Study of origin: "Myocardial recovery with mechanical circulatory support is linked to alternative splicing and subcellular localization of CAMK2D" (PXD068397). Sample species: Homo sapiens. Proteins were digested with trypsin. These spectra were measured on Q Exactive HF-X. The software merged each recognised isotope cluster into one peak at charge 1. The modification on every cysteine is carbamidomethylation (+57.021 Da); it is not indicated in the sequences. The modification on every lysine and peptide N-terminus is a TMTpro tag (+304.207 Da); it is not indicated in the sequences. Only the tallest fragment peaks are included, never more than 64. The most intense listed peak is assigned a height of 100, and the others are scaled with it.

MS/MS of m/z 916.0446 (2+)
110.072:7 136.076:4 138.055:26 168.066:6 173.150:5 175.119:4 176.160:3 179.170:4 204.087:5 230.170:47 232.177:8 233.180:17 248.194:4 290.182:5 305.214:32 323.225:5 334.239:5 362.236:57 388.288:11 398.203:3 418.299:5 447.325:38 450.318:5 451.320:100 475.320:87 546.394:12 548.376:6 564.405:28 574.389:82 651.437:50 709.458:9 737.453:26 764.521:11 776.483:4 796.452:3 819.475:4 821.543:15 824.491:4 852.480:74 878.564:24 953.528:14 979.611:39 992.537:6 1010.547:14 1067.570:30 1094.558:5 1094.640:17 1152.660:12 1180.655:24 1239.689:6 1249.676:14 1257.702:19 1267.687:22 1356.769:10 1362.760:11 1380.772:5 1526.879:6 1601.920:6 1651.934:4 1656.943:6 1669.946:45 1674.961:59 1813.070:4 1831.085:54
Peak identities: 136.08 Imm-Y | 305.21 cleaved tag | 334.24 a1 | 362.24 b1 | 447.33 a2 | 451.32 y1 | 475.32 b2 | 546.39 a3 | 564.41 y2 | 574.39 b3 | 651.44 y3 | 709.46 a4 | 737.45 b4 | 764.52 y4 | 821.54 y5 | 852.48 b5 | 878.56 y6 | 953.53 b6 | 979.61 y7 | 992.54 b7-H2O | 1010.55 b7 | 1067.57 b8 | 1094.64 y8 | 1152.66 a9 | 1180.66 b9 | 1239.69 y9-H2O | 1249.68 b10-H2O | 1257.70 y9 | 1267.69 b10 | 1356.77 y10 | 1362.76 b11-H2O | 1380.77 b11 | 1831.09 precursor
Top candidate: GIVYDTGGLSIK, 99%
Chemical formula: C71[13C]14H141N15[15N]4O24
Theoretical neutral mass: 1830.0748 Da
Precursor error: -0.1 ppm
Explained intensity: 74%
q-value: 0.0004
Organism: Homo sapiens
Residues whose order the peaks leave open: none